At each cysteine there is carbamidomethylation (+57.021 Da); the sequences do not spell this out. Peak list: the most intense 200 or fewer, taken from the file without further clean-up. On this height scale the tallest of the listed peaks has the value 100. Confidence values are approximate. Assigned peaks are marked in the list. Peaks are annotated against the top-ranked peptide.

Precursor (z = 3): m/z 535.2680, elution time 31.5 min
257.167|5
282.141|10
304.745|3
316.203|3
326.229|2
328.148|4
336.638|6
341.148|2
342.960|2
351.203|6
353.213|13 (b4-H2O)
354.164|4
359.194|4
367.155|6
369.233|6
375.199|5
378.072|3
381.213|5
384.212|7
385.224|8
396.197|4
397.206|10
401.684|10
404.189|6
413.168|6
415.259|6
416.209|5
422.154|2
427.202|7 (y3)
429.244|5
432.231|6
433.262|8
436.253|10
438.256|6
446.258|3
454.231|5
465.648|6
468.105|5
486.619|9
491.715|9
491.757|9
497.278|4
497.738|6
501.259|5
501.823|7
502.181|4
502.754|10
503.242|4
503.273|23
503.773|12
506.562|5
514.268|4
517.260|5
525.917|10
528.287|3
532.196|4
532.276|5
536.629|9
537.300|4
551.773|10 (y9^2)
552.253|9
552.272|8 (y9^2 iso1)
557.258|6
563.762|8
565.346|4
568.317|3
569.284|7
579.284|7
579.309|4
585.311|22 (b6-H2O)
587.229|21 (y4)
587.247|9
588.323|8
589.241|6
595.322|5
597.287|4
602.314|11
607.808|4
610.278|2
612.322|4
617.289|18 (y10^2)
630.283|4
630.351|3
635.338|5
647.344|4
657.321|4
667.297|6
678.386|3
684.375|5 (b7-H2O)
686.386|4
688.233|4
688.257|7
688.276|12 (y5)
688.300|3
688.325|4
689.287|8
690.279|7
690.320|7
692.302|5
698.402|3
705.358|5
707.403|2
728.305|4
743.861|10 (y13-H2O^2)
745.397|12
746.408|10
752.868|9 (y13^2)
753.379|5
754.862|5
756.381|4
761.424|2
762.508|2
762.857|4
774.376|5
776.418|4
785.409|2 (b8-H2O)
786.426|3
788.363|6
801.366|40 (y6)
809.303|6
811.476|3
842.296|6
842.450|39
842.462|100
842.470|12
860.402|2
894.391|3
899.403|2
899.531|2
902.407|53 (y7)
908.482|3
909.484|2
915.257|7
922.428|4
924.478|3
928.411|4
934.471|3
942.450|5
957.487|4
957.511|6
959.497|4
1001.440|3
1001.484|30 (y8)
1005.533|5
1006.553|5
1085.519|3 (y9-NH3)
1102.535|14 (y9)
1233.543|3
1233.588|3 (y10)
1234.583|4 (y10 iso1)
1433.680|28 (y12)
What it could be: {"VATVMTVTLTCDHR": 0.99}
Modified residues: only the fixed ones; Elemental formula: C66H114N20O22S2; Calculated monoisotopic mass: 1602.7858 Da; Error: -2.3 ppm; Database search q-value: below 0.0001; Precursor neutral mass: 1602.782 Da; Order not fixed by the main ion series: T3-V4, D12-R14

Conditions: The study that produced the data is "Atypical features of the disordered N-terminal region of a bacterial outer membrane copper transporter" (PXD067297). Organism(s): Caulobacter vibrioides NA1000. Experimental condition: strain: NA1000; medium: PYE. Proteolysis was carried out with trypsin. These spectra were measured on timsTOF Pro.